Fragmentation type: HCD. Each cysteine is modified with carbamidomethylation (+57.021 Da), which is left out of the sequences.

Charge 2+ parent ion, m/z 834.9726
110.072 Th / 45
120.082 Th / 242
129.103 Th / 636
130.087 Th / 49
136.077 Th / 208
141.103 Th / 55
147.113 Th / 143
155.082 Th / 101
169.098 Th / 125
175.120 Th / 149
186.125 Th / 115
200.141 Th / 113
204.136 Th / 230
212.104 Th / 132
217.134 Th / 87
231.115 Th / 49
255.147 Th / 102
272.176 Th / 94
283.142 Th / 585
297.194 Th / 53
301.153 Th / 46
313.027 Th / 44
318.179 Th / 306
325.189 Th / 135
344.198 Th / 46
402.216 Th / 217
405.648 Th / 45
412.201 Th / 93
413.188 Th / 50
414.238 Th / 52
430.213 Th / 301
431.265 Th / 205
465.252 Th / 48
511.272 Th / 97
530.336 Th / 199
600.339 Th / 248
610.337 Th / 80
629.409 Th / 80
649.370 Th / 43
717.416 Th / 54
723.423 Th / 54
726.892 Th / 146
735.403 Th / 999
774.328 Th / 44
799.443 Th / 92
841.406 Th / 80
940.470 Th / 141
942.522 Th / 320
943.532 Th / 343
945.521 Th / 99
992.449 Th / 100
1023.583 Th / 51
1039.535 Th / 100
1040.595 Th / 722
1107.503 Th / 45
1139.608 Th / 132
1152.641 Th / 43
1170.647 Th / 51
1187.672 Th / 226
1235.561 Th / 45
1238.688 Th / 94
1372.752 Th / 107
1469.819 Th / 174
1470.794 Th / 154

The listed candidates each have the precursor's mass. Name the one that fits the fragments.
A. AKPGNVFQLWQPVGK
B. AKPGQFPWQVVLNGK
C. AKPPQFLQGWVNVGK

Answer B: AKPGQFPWQVVLNGK. Matched ions (b and y): 8 for A, 16 for B and 7 for C.

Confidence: 0.99
Fragment matches: 120.082 [imm(F)], 129.103 [y1-H2O], 130.087 [y1-NH3], 147.113 [y1], 155.082 [internal-PG], 186.125 [y2-H2O], 200.141 [b2], 204.136 [y2], 283.142 [internal-PGQ], 297.194 [b3], 301.153 [y3-NH3], 318.179 [y3], 412.201 [internal-PWQ], 414.238 [y4-NH3], 430.213 [internal-PGQF], 431.265 [y4], 465.252 [b5-NH3], 511.272 [internal-PWQV], 530.336 [y5], 610.337 [internal-PWQVV], 629.409 [y6], 723.423 [internal-PWQVVL], 726.892 [y13-NH3++], 735.403 [y13++], 799.443 [y14++], 943.532 [y8], 1040.595 [y9], 1139.608 [b10], 1170.647 [y10-NH3], 1187.672 [y10], 1238.688 [b11], 1372.752 [y12]